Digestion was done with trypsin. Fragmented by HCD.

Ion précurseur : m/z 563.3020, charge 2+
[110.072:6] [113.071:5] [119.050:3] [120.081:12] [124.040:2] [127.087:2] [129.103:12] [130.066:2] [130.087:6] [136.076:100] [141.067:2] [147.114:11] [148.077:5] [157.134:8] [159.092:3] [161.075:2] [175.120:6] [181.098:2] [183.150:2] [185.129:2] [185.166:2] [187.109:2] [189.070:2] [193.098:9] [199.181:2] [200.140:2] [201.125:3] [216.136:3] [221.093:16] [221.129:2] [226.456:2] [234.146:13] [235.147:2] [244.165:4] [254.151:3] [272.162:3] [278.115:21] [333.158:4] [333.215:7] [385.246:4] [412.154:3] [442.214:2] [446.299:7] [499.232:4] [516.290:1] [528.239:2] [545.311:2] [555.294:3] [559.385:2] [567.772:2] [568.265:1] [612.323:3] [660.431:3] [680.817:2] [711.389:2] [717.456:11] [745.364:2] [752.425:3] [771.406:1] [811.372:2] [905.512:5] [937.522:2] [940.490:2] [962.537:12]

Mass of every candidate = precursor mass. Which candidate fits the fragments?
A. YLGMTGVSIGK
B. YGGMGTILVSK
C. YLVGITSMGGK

The answer is B.

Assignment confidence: confident
Labelled peaks: [(147.114, "y1"), (234.146, "y2"), (333.215, "y3"), (446.299, "y4"), (559.385, "y5"), (660.431, "y6"), (717.456, "y7"), (905.512, "y9"), (962.537, "y10"), (221.093, "b2"), (278.115, "b3"), (129.103, "y1-H2O"), (130.087, "y1-NH3"), (216.136, "y2-H2O"), (193.098, "a2"), (161.075, "internal GM-CO"), (187.109, "internal VS"), (189.070, "internal GM"), (254.151, "internal GTI-H2O"), (272.162, "internal GTI"), (385.246, "internal GTIL"), (136.076, "Imm-Y"), (235.147, "y2+i")]